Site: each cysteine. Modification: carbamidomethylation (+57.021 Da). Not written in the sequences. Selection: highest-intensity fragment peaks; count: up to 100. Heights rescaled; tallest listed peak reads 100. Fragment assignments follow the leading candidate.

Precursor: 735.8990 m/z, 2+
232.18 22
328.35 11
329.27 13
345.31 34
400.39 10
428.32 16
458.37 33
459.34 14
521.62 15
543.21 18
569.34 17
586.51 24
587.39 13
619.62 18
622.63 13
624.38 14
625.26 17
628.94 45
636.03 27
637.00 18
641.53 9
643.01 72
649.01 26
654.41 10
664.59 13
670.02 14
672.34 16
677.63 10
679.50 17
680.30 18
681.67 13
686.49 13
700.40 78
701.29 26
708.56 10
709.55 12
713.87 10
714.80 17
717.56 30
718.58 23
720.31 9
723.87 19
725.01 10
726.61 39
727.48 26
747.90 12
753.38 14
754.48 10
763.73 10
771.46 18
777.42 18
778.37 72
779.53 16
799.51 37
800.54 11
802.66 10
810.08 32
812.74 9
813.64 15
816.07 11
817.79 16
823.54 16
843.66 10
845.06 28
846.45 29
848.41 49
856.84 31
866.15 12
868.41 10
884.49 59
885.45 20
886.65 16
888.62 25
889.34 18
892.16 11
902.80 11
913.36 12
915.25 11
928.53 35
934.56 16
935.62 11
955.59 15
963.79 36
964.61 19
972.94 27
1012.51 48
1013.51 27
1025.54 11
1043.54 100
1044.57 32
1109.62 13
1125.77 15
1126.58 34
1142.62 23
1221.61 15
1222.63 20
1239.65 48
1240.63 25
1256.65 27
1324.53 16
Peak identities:
y2 +GR	232.18
y3 +L	345.31
y4 +I	458.37
y5 +Q	586.51
y6 +N	700.40
y7 +V	799.51
y8 +E	928.53
y9 +D	1043.54
y10 +V	1142.62
y11 +N	1256.65
y11^2+	628.94
b3 +TLN	329.27
b4 +V	428.32
b5 +D	543.21
b6 +E	672.34
b7 +V	771.46
b10 +NQI	1126.58
b11 +L	1239.65
y5-NH3	569.34
y9-H2O	1025.54
b6-H2O	654.41
b7-H2O	753.38
b8-NH3	868.41
b11-H2O	1221.61
b11-NH3	1222.63
y7^2+ or a4	400.39
precursor-H2O^2+	726.61
y6 13C	701.29
y7 13C	800.54
y9 13C	1044.57
b11 13C	1240.63
Peptide call: TLNVDEVNQILGR
Posterior probability: 99%
Competing matches: none
Modifications: none | Elemental formula: C62H107N19O22 | Theoretical neutral mass: 1469.7838 Da | Share of listed intensity explained: 39% | Bonds covered: 10 of 12 | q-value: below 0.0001 | Measured neutral mass: 1469.783 Da | Residues the ladder does not order: T1-L2, G12-R13

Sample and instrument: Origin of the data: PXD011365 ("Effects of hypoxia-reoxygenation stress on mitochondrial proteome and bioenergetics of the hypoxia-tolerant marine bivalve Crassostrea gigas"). Material from Magallana gigas was analysed. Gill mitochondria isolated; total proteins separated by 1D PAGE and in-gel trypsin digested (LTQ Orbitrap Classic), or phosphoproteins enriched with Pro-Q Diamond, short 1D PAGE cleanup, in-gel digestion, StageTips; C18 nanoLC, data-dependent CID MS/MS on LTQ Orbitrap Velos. Conditions of this sample: material: gill mitochondria; extract: phosphoprotein-enriched mitochondrial proteins. Proteolytic enzyme: trypsin. The fragment scans are low resolution (about ±0.5 m/z).